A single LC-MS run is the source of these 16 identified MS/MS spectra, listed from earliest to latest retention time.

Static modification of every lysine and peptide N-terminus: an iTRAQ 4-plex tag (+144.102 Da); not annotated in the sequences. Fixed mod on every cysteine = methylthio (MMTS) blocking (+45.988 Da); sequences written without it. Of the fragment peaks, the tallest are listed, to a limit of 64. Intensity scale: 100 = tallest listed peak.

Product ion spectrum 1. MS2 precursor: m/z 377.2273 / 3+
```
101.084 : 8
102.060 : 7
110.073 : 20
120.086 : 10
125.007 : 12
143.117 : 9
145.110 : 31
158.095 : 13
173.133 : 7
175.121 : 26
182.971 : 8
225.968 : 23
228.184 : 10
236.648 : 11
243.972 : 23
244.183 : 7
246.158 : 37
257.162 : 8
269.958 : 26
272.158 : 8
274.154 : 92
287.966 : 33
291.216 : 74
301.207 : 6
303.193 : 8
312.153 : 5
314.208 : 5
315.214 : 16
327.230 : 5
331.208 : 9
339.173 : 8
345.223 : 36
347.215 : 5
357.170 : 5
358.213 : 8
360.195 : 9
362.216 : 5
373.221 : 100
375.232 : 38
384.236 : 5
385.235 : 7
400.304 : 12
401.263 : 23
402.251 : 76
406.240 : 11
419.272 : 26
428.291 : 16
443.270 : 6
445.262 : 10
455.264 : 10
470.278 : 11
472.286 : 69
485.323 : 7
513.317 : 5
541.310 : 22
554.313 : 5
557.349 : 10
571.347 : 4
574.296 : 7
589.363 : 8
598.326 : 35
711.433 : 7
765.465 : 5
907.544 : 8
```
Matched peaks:
ion	m/z
intact tag	145.110
a1	246.158
b1	274.154
y1	291.216
a2	345.223
b2	373.221
y2-H2O	401.263
y2-NH3	402.251
y2	419.272
b3	470.278
a4	513.317
b4	541.310
b5	598.326
ID: EVPAGIQK - 99%

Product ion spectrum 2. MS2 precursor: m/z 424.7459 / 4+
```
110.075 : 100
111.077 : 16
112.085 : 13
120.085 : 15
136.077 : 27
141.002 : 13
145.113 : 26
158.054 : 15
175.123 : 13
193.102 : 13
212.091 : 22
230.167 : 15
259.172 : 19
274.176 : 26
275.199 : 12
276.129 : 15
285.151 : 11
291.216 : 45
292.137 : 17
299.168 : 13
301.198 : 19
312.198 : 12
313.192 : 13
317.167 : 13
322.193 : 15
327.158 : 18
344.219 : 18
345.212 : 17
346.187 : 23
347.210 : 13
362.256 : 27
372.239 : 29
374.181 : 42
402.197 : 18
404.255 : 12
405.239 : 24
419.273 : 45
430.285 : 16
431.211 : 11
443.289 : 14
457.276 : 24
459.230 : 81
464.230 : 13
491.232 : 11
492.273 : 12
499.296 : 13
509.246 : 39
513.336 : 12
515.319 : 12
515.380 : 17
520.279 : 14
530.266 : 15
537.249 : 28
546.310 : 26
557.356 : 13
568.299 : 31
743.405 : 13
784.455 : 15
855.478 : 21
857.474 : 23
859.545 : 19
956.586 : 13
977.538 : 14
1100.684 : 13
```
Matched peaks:
ion	m/z
immonium R-NH3	112.085
b6(2+)	327.158
b4	459.230
y8-H2O(2+)	513.336
y6	859.545
y9	1100.684
ID: EAGGHGALVAKIER - 90%

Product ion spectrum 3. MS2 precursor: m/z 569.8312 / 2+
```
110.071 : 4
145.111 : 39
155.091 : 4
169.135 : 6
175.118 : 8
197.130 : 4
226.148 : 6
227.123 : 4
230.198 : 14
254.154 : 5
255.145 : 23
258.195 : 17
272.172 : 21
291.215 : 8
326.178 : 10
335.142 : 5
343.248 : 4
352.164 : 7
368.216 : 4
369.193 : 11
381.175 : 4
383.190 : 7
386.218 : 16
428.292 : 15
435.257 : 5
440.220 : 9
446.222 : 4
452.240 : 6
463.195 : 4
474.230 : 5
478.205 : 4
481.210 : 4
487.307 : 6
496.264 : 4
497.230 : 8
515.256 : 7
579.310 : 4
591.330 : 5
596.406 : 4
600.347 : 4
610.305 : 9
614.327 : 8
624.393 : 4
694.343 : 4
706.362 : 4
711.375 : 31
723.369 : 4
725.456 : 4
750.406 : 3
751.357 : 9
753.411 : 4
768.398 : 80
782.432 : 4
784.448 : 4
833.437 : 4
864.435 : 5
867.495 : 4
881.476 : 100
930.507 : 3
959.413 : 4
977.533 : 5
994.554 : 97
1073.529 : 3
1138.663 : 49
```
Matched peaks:
ion	m/z
int(PV-CO)	169.135
y1	175.118
int(PV)	197.130
a1	230.198
y2-NH3	255.145
b1	258.195
y2	272.172
y3-NH3	369.193
int(GPVE)	383.190
y3	386.218
b3	428.292
y4	515.256
y5	614.327
y6-NH3	694.343
y6	711.375
y7	768.398
b7	867.495
y8	881.476
parent	1138.663
ID: ILGPVENPR - 99%

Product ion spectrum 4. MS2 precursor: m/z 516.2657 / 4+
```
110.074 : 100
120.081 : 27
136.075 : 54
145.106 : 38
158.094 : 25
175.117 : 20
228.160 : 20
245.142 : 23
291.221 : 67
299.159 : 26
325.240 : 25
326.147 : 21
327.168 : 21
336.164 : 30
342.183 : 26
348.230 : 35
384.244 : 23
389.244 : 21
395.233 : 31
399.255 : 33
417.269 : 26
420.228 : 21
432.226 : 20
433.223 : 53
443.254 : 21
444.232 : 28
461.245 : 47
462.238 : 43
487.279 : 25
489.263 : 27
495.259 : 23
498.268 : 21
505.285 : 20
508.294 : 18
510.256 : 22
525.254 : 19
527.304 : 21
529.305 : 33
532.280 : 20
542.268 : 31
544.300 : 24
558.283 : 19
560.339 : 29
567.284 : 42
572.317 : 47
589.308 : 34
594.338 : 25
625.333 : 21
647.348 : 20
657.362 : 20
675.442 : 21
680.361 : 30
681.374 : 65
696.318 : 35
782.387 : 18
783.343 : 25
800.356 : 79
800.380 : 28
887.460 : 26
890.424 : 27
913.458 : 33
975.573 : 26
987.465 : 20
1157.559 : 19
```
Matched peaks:
ion	m/z
immonium H	110.074
immonium Y	136.075
y1-NH3	158.094
y1	175.117
b6(2+)	336.164
b4	433.223
y8(2+)	444.232
y4	461.245
y5	589.308
b7	800.356
y8	887.460
b8	913.458
b10-H2O	1157.559
ID: SSGGHTELYVANLQTGQR - 90%

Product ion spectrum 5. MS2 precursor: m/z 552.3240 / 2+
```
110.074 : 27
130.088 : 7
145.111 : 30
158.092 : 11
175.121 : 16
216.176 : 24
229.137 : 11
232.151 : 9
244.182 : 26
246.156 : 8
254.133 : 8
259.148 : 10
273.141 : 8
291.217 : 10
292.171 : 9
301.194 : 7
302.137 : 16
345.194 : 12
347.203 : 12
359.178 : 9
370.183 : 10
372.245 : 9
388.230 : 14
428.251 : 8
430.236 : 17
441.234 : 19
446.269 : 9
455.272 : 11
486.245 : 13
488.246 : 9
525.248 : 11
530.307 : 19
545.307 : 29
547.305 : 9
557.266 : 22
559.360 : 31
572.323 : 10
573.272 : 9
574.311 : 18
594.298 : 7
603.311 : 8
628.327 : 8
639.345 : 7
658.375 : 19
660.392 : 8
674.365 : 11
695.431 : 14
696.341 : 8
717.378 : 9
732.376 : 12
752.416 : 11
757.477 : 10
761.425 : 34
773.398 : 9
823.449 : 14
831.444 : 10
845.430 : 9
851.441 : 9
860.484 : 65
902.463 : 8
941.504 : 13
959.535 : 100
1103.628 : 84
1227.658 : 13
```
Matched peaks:
ion	m/z
intact tag	145.111
y1-NH3	158.092
y1	175.121
b1	244.182
int(VSD)	302.137
y3	347.203
y4	446.269
b4	545.307
y5	559.360
b6	757.477
y7	761.425
y8	860.484
ID: VVSDLVATR - 99%

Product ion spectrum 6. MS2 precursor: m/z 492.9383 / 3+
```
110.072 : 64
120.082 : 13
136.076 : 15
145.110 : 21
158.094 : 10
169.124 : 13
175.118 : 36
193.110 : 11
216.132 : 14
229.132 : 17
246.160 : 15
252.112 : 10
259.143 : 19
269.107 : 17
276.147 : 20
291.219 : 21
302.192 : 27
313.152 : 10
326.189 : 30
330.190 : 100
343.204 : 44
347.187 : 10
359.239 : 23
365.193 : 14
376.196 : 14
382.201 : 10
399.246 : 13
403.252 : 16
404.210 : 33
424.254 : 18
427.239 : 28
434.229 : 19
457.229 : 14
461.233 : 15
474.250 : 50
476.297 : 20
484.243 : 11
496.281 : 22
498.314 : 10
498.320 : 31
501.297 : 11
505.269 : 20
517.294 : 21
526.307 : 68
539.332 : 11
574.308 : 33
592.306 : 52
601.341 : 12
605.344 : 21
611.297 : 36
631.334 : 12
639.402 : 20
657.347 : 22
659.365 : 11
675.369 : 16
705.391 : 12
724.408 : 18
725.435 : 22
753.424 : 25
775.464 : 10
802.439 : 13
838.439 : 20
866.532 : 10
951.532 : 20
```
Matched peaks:
ion	m/z
immonium H	110.072
intact tag	145.110
y1-NH3	158.094
y1	175.118
y2-NH3	229.132
y2	246.160
int(HM)	269.107
a2	302.192
b2	330.190
y3	343.204
int(NLH)	365.193
a3	399.246
int(PVIN)	424.254
b3	427.239
y4-NH3	457.229
y4	474.250
a4	498.314
y9-NH3(2+)	517.294
b4	526.307
y5	611.297
b5	639.402
b6	753.424
y7	838.439
b7	866.532
y8	951.532
ID: GQPVINLHMPAR - 99%

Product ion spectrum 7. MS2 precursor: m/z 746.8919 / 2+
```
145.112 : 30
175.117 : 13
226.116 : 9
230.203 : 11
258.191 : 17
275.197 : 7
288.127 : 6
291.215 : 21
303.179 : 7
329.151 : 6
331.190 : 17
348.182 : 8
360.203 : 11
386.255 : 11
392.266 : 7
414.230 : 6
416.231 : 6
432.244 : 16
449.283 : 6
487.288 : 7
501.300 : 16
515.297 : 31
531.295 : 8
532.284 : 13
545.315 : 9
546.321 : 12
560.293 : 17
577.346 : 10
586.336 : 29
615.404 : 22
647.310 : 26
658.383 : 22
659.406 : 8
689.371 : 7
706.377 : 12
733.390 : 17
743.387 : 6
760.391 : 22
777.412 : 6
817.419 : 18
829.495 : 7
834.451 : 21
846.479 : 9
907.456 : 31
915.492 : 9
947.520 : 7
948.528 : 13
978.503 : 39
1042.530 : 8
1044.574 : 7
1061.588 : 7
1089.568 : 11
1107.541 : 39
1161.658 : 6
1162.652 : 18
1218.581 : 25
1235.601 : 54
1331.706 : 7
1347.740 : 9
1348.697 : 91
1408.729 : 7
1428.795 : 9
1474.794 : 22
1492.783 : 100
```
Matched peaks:
ion	m/z
y1	175.117
a1	230.203
b1	258.191
y3	360.203
b2	386.255
b3	515.297
b4	586.336
y6	647.310
b5	733.390
y7	760.391
b6	846.479
y8	907.456
b7-H2O	915.492
y9	978.503
y10	1107.541
y11-NH3	1218.581
y11	1235.601
parent	1492.783
ID: LQEAFISAENAR - 99%

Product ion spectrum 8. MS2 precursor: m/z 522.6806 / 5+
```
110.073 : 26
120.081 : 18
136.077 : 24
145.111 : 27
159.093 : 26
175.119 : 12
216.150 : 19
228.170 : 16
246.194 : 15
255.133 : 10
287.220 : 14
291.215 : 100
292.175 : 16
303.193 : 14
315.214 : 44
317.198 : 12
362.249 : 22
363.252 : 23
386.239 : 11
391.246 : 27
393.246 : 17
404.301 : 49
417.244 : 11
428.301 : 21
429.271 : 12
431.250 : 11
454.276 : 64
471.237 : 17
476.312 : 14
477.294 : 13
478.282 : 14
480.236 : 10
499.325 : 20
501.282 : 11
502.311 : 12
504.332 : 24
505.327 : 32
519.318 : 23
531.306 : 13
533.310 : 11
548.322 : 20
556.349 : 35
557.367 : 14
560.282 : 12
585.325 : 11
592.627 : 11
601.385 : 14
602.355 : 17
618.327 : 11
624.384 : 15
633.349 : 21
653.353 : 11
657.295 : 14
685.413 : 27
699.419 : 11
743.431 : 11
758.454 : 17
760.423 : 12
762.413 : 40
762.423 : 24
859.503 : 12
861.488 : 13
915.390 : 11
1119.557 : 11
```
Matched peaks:
ion	m/z
immonium Y	136.077
intact tag	145.111
immonium W	159.093
y1	291.215
b3(2+)	317.198
b5(2+)	431.250
y2	454.276
b2	504.332
b7(2+)	560.282
b12(3+)	592.627
y4	624.384
b4	762.423
b5	861.488
b7	1119.557
ID: SKEEVEEWAQRDPIGIYK - 99%

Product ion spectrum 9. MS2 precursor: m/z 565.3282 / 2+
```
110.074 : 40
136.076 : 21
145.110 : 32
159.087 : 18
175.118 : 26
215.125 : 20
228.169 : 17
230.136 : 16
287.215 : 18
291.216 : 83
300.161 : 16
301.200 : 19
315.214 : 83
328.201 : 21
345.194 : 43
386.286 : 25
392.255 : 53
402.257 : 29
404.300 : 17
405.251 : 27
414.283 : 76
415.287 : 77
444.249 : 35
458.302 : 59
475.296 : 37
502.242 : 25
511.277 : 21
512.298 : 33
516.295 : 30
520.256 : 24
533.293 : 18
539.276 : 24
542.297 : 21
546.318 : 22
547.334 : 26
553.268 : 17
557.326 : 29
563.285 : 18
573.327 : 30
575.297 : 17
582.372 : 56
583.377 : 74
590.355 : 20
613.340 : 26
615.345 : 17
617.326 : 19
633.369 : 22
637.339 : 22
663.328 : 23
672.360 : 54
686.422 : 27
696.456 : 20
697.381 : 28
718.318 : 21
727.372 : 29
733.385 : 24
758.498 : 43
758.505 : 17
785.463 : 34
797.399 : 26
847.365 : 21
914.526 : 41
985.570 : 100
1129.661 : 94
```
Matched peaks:
ion	m/z
intact tag	145.110
y1	175.118
y3-NH3	328.201
b2	345.194
b3	444.249
y4	458.302
y5	573.327
b5	672.360
y6	686.422
b6	785.463
y8	914.526
parent	1129.661
ID: AEVIDLLGR - 99%

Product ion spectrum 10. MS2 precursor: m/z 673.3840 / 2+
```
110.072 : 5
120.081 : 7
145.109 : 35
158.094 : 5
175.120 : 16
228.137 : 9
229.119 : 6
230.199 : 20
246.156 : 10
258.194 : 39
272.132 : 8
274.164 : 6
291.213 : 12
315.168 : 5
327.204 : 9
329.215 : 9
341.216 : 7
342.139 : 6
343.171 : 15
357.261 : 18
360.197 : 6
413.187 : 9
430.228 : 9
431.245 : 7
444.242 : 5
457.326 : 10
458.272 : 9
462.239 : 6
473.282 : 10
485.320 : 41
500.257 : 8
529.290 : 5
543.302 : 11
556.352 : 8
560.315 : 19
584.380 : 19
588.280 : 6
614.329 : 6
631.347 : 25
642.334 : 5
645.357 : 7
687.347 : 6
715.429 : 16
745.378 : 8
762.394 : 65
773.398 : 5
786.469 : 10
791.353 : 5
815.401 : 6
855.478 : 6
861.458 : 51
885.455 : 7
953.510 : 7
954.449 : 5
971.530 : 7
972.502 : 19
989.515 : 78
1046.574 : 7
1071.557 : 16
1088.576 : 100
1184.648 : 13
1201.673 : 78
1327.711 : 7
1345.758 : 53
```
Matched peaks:
ion	m/z
intact tag	145.109
y1-NH3	158.094
y1	175.120
a1	230.199
y2	246.156
b1	258.194
int(SLN)	315.168
int(VQV)	327.204
y3-NH3	343.171
b2	357.261
y3	360.197
a3	457.326
y4	473.282
b3	485.320
y5	560.315
b4	584.380
y6-NH3	614.329
y6	631.347
b5	715.429
y7-NH3	745.378
y7	762.394
b6	786.469
b7-H2O	855.478
y8	861.458
y9-NH3	972.502
y9	989.515
y10-NH3	1071.557
y10	1088.576
ID: IVQVMASLNAR - 99%

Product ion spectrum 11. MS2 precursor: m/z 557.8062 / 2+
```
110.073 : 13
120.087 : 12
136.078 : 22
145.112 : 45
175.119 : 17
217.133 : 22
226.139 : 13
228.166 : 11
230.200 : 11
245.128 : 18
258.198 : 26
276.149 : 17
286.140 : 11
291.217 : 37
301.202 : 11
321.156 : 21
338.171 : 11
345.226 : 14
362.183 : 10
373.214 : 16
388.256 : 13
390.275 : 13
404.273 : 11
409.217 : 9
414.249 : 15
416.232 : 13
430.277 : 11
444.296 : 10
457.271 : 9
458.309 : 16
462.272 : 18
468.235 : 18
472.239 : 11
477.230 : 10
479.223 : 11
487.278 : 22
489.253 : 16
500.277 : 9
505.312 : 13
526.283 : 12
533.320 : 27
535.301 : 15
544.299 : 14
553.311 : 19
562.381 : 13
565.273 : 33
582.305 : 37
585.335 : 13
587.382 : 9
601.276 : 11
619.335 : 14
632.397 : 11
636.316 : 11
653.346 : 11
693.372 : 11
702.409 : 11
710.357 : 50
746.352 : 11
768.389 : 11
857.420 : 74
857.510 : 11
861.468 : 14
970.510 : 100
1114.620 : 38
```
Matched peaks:
ion	m/z
immonium Y	136.078
y1	175.119
a1	230.200
b1	258.198
y2-NH3	321.156
b4	533.320
y4-NH3	565.273
y4	582.305
y5-NH3	636.316
y5	653.346
y6	710.357
y7	857.420
parent	1114.620
ID: LFGAPFYR - 99%

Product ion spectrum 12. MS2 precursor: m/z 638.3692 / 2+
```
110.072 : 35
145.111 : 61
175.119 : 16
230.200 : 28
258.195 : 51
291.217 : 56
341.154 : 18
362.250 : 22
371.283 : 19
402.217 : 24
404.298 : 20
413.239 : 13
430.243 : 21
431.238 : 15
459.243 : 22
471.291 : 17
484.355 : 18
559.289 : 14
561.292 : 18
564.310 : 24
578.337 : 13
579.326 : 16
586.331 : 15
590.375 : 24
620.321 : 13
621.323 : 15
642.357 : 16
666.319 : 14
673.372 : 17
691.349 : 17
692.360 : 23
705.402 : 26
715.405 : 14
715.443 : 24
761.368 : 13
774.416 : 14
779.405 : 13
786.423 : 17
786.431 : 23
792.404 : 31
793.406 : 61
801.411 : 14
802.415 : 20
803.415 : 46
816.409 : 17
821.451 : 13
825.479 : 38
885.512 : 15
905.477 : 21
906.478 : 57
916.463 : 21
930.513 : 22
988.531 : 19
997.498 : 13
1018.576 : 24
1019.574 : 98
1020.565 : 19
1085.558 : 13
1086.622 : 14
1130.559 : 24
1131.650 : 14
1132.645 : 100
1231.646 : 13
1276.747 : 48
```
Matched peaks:
ion	m/z
intact tag	145.111
y1	175.119
a1	230.200
b1	258.195
b2	371.283
y3-NH3	402.217
y4-NH3	459.243
b3	484.355
y6	620.321
y7	691.349
y8	792.404
y9	905.477
y10	1018.576
ID: ILLTASGGPFR - 99%

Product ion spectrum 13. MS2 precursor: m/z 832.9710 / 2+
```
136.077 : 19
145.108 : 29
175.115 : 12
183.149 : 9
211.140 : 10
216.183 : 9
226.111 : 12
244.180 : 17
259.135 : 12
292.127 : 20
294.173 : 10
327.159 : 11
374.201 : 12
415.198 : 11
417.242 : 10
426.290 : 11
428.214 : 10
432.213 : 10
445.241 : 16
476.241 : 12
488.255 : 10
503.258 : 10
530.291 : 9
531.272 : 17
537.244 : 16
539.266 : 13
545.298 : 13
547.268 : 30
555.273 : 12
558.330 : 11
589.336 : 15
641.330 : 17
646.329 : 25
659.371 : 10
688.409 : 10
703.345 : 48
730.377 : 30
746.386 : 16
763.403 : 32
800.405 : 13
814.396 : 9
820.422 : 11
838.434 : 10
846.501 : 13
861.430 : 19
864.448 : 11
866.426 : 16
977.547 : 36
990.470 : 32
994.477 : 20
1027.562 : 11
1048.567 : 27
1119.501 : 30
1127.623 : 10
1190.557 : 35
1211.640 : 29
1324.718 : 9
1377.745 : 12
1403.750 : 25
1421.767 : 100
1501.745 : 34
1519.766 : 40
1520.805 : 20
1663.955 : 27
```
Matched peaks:
ion	m/z
immonium Y	136.077
intact tag	145.108
y1	175.115
a1	216.183
b1	244.180
y2-NH3	259.135
int(PIYA)	445.241
int(PIYALT)	659.371
b5	688.409
y6-NH3	746.386
y6	763.403
y7	864.448
y8	977.547
y9	1048.567
y10	1211.640
y11	1324.718
y12-H2O	1403.750
y12	1421.767
ID: VPIYALTPQVYTR - 99%

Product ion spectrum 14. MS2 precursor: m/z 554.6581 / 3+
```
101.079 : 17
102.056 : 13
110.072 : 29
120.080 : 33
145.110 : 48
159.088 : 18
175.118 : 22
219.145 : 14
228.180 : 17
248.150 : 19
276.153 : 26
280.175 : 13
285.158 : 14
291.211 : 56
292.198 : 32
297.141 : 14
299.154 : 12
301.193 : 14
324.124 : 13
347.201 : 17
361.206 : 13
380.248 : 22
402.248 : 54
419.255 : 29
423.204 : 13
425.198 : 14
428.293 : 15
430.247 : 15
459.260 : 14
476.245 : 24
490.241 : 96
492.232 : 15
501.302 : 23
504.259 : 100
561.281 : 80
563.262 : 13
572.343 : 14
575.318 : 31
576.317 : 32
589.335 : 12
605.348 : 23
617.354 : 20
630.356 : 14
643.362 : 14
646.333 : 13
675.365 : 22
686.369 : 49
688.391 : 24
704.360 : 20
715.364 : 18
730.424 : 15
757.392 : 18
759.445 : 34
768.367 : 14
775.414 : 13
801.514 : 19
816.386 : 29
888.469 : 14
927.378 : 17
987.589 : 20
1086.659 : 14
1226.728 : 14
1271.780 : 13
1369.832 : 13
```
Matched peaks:
ion	m/z
immonium F	120.080
y1	175.118
y5(2+)	380.248
b4	576.317
y7	987.589
y8	1086.659
ID: FVNAVLDKLAQR - 90%

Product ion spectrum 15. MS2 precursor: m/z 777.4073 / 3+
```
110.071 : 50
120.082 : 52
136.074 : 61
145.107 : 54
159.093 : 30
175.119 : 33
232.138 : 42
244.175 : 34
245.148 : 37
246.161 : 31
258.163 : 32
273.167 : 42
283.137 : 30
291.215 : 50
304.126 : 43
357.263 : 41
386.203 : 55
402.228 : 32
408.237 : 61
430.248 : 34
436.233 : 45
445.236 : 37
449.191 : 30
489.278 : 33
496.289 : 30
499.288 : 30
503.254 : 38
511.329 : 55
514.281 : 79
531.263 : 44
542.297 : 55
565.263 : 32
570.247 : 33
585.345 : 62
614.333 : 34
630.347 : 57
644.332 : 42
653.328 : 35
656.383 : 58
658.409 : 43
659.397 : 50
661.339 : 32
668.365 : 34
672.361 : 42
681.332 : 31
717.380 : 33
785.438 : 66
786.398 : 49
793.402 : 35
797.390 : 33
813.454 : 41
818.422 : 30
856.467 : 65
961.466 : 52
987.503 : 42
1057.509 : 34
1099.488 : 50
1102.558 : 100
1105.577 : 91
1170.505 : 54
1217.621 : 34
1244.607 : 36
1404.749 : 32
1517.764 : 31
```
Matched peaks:
ion	m/z
immonium F	120.082
intact tag	145.107
y1	175.119
y2	232.138
y10(2+)	503.254
b5	585.345
b6	656.383
y13(2+)	672.361
b7	785.438
b8	856.467
b9	987.503
y11	1102.558
ID: LANAAAEAMLQPGSFTNLPGGR - 90%

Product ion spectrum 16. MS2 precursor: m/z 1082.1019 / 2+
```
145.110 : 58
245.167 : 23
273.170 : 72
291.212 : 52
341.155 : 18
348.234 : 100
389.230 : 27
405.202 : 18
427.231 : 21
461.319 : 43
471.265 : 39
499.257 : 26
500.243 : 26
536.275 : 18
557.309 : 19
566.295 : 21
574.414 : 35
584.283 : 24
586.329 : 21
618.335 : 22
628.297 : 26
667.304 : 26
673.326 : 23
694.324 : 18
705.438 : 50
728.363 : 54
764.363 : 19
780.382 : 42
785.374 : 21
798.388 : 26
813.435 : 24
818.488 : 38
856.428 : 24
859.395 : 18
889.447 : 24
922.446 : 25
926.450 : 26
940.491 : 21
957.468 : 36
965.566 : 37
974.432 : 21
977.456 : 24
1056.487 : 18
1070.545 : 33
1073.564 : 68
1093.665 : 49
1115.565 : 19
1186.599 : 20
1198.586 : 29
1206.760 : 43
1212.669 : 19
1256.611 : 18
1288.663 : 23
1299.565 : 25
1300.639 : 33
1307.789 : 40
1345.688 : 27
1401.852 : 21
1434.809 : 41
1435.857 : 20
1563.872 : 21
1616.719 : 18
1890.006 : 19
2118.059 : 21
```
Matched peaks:
ion	m/z
intact tag	145.110
b1	273.170
y1	291.212
y2	348.234
y3	461.319
a3	471.265
b3	499.257
y4	574.414
y5	705.438
b5	728.363
b6	856.428
b7	957.468
b8	1070.545
y8	1093.665
y9	1206.760
y10	1307.789
b10	1345.688
y11	1435.857
ID: QPETQQTIQFLMLLGK - 99%

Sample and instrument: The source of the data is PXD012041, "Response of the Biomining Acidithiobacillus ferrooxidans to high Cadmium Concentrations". The sample was obtained from Acidithiobacillus ferrooxidans ATCC 53993. Proteins were subjected to digestion with trypsin. The mass spectrometer used for acquisition was TripleTOF 5600.